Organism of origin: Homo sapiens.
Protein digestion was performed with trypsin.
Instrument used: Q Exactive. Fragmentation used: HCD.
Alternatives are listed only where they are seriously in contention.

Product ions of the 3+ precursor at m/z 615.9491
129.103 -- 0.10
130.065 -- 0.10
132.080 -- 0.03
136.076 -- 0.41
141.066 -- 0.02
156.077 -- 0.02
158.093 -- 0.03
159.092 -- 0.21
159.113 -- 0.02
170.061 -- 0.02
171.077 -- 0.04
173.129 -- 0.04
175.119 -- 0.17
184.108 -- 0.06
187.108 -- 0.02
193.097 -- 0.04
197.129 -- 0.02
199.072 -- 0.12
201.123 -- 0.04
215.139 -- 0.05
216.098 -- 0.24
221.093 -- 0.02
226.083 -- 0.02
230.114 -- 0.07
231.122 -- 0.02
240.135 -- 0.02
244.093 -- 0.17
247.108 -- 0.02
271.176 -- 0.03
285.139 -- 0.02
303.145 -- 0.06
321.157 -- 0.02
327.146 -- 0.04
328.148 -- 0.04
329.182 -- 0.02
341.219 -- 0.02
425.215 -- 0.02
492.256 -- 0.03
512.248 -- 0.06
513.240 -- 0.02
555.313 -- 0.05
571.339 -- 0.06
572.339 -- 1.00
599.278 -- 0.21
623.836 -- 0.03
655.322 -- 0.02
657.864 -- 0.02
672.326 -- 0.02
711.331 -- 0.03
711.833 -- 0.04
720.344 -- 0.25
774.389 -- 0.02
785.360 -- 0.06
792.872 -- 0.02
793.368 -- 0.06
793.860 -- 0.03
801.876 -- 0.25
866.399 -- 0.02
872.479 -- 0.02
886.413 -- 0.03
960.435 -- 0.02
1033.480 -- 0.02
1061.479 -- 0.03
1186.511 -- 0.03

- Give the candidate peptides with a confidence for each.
  [Carbamidomethyl]-GEYPRWNTWSSSYR (confidence 85%)

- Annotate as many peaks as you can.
  y1 +R at 175.12 | y3 +SY at 425.22 | y4 +S at 512.25 | y5 +S at 599.28 | y6 +W at 785.36 | y7 +T at 886.41 | y11++ at 720.34 | y12++ +Y at 801.88 | y13++ +E at 866.40 | b2 +[Carbamidomethyl]-GE at 244.09 | b7 at 960.44 | b8 +T at 1061.48 | y1-NH3 at 158.09 | y2-NH3 at 321.16 | y11-NH3++ at 711.83 | y12-H2O++ at 792.87 | y12-NH3++ at 793.37 | b2-H2O at 226.08 | a2 at 216.10 | a8 at 1033.48 | Imm-Y at 136.08 | Imm-W at 159.09

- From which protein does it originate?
  Beta-crystallin B1 (CRYBB1, P53674), residues 119 to 132.

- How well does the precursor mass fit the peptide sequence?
  Referenced to the computed m/z of 615.9483, the error is +1.3 ppm.

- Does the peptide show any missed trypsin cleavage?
  It contains 1, located after R5.

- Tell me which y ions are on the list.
  y1, y3, y4, y5, y6, y7, y11, y12 and y13.